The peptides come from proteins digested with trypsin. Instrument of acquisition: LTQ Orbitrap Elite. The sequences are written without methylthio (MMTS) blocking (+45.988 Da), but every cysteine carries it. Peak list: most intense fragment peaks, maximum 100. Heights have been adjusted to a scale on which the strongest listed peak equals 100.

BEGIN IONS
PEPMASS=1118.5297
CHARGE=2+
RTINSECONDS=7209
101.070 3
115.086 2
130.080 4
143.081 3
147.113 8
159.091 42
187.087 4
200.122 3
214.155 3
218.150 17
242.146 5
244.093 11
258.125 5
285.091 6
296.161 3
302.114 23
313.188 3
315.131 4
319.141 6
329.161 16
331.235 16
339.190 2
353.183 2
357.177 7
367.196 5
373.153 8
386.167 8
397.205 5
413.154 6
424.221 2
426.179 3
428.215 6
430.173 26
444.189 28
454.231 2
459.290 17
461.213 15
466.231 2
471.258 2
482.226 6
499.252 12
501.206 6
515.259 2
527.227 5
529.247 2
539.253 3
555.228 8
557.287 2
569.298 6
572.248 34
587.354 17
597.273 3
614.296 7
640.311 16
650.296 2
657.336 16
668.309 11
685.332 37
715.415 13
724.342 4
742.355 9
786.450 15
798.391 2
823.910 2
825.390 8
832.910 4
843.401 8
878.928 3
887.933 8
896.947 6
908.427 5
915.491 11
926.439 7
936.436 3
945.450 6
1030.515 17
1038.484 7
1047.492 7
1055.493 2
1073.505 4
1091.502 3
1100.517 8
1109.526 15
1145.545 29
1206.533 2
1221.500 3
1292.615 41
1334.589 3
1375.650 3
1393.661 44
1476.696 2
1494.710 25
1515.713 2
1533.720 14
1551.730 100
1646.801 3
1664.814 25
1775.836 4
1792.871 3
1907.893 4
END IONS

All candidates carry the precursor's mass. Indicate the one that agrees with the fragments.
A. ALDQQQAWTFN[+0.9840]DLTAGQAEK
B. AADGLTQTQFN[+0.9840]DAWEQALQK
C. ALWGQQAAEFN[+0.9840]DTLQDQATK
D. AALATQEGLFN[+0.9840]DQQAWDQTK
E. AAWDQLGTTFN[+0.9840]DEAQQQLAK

Option E, AAWDQLGTTFN[+0.9840]DEAQQQLAK.

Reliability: near certain, 99%
Assigned peaks: Imm-Q 101.070, a2 115.086, b2 143.081, y1 147.113, Imm-W 159.091, y2 218.150, int. DQ 244.093, int. AW 258.125, int. WD 302.114, int. QLA 313.188, b3 329.161, y3 331.235, int. DQL 357.177, int. AWD 373.153, b4-H2O 426.179, int. WDQ 430.173, b4 444.189, y4 459.290, b5 572.248, y5 587.354, a6 657.336, b6-NH3 668.309, b6 685.332, y6 715.415, b7-H2O 724.342, b7 742.355, y7 786.450, y15-H2O++ 823.910, b8-H2O 825.390, y15++ 832.910, b8 843.401, y16-H2O++ 887.933, y16++ 896.947, y8 915.491, b9-H2O 926.439, y17-H2O++ 945.450, y9 1030.515, y18-H2O++ 1038.484, y18++ 1047.492, b10-H2O 1073.505, p-H2O++ 1109.526, y10 1145.545, b11 1206.533, y11 1292.615, y12-H2O 1375.650, y12 1393.661, y13-H2O 1476.696, y13 1494.710, y14-H2O 1533.720, y14 1551.730, y15-H2O 1646.801, y15 1664.814, y16-NH3 1775.836, y16 1792.871, y17 1907.893